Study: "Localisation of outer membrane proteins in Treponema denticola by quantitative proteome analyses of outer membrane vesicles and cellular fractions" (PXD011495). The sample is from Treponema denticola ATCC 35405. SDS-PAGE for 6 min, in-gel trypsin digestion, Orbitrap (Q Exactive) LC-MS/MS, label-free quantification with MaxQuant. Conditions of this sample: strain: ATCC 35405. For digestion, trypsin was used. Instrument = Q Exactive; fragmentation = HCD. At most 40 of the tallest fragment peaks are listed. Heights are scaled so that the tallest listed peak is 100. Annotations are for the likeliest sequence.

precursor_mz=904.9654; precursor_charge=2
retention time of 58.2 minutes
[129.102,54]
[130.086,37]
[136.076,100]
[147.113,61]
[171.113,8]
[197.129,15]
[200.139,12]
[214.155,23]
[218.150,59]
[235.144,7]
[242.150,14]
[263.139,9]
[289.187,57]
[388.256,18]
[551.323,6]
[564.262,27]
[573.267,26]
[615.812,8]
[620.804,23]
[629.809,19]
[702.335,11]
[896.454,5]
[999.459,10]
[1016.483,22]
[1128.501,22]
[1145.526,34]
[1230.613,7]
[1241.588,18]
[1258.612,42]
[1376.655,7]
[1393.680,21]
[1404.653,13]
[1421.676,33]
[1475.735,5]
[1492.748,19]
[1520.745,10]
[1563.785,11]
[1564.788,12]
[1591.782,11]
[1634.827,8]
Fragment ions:
- 129.102: y1-H2O
- 130.086: y1-NH3
- 136.076: imm. Y
- 147.113: y1
- 171.113: internal VA
- 200.139: y2-H2O
- 214.155: a2
- 218.150: y2
- 235.144: internal YV-CO
- 242.150: b2
- 263.139: internal YV
- 289.187: y3
- 388.256: y4
- 551.323: y5
- 564.262: b9-H2O^2
- 573.267: b9^2
- 620.804: b10-H2O^2
- 629.809: b10^2
- 702.335: b11-H2O^2
- 896.454: precursor-NH3^2
- 999.459: b8-NH3
- 1016.483: b8
- 1128.501: b9-NH3
- 1145.526: b9
- 1230.613: a10
- 1241.588: b10-NH3
- 1258.612: b10
- 1393.680: a11
- 1404.653: b11-NH3
- 1421.676: b11
- 1492.748: a12
- 1520.745: b12
- 1563.785: a13
- 1564.788: a13 13C
- 1591.782: b13
Proposed peptide: QLTC(+57.02)LREDELYVAAK, 0.99
Mods: carbamidomethylation on C4 | Molecular formula: C78H129N21O26S | Precursor error: +1.3 ppm | Explained intensity: 95% | Bonds covered: 8 of 14 | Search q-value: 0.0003 | From protein: Pyridoxal 5'-phosphate synthase subunit PdxS (pdxS, Q73QI7) | Protein's organism: Treponema denticola | Measured neutral mass: 1807.916 Da